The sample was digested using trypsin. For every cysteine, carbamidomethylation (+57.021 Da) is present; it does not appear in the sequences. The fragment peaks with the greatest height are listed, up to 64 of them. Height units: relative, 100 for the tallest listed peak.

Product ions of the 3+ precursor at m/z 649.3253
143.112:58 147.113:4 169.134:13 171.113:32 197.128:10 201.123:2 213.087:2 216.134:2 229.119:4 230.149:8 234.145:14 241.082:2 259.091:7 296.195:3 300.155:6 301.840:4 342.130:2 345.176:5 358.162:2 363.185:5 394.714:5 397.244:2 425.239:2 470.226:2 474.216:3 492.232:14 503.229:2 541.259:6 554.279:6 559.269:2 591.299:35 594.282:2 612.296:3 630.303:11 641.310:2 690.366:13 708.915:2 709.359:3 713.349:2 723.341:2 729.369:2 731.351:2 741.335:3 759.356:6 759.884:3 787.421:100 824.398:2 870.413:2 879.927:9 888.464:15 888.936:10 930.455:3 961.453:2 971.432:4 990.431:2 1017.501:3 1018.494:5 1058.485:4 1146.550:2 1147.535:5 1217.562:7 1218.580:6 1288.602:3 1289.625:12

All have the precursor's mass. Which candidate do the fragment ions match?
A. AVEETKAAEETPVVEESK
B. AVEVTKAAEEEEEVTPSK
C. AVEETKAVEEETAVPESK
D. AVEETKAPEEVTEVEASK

Option A. Compare the matched b and y ions: 15 for A, 4 for B, 7 for C and 6 for D.

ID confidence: almost certain
Labelled peaks:
y1 147.113
int. PV-CO 169.134
b2 171.113
int. PV 197.128
int. VE-CO 201.123
y2-H2O 216.134
int. VE 229.119
int. TK 230.149
y2 234.145
int. EE-H2O 241.082
int. EE 259.091
int. PVV 296.195
b3 300.155
y3-H2O 345.176
int. VEE 358.162
y3 363.185
int. TPVV 397.244
int. PVVE 425.239
y4-H2O 474.216
y4 492.232
int. PVVEE 554.279
y5 591.299
b6-NH3 641.310
y6 690.366
b7 729.369
y7 787.421
y16-NH3^2 879.927
y8 888.464
y9 1017.501
b10 1058.485
y10 1146.550
y12 1288.602